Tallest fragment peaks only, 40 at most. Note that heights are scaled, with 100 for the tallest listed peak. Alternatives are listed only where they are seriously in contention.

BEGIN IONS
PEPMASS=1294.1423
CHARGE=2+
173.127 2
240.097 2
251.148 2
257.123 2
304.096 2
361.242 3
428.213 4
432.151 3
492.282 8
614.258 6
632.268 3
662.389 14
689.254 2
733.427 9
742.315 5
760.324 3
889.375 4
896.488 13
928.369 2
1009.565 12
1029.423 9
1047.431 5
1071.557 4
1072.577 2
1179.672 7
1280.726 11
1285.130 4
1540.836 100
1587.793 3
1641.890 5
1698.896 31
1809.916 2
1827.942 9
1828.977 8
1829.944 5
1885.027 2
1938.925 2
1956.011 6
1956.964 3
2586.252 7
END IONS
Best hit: TVDGMQQEGTPYTGILYAGIMLTK
Probability correct: 99%
Mods: none
Calculated monoisotopic mass: 2586.2710 Da
Precursor error: -0.4 ppm
Backbone bonds with an ion: 13 of 23
Source protein: Trifunctional purine biosynthetic protein adenosine-3 (GART, P22102)
Protein positions: 258-281
Taxon: Homo sapiens
Precursor neutral mass: 2586.270 Da
Order not fixed by the main ion series: T1-Q6, P11-Y12, G14-I15, G19-I20, L22-K24
Peak identities:
mz,ion
173.127,a2
257.123,int. QQ
304.096,int. DGM
361.242,y3
432.151,int. DGMQ
492.282,y4
614.258,b6-H2O
632.268,b6
662.389,y6
733.427,y7
742.315,b7-H2O
760.324,b7
889.375,b8
896.488,y8
928.369,b9-H2O
1009.565,y9
1029.423,b10-H2O
1047.431,b10
1179.672,y11
1280.726,y12
1285.130,prec-H2O 2+
1540.836,y14
1641.890,y15
1698.896,y16
1809.916,y17-H2O
1827.942,y17
1956.011,y18

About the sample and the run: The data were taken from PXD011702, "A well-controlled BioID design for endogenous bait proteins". In terms of species, the sample is from Homo sapiens. Conditions of this sample: strain: HCT116; material: cells; treatment: doxorubicin and biotin; dose: doxorubicin 1 µM; biotin 50 µM; time: 24 h; medium: McCoy's 5A with dialyzed FBS; extract: streptavidin enrichment of biotinylated proteins. Digestion protease: trypsin. The experiment used Q Exactive as its mass spectrometer. The peak lists were processed by MaxQuant, which moves fragments of known charge to their 1+ m/z.